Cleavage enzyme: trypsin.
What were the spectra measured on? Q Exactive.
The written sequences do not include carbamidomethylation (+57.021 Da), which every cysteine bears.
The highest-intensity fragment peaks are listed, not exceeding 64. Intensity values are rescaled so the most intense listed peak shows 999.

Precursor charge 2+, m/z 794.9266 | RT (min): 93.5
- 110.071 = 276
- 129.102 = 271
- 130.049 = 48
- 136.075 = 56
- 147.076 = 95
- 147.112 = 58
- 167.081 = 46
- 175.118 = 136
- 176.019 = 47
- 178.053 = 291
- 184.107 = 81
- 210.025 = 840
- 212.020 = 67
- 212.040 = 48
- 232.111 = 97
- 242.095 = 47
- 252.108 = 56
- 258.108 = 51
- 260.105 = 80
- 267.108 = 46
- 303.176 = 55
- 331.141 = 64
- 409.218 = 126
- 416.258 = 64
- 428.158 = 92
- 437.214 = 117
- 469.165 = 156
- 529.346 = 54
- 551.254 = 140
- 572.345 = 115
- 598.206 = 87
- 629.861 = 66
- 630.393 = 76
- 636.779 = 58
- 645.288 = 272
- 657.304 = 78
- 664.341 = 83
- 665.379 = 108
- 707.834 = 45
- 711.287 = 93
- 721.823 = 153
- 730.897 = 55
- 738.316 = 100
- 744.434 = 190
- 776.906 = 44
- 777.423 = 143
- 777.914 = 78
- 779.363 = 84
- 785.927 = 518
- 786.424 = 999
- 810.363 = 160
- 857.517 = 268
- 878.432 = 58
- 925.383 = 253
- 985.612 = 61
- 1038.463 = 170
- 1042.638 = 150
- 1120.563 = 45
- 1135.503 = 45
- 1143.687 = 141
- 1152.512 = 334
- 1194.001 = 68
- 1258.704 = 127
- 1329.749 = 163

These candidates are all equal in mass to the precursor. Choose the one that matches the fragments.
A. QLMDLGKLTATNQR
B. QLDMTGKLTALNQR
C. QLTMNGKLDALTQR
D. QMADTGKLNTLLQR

Final answer: D, QMADTGKLNTLLQR.

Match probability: 0.99
Assignments:
mz,ion
786.424,parent-NH3²⁺
785.927,parent-H2O²⁺
857.517,y7
744.434,y6
1329.749,y12
1042.638,y9
1143.687,y10
175.118,y1
1258.704,y11
572.345,y10²⁺
665.379,y12²⁺
232.111,a2
428.158,b4-H2O
260.105,b2
630.393,y5
629.861,y11²⁺
331.141,b3
416.258,y3
985.612,y8
303.176,y2
730.897,y13²⁺
529.346,y4
242.095,b2-H2O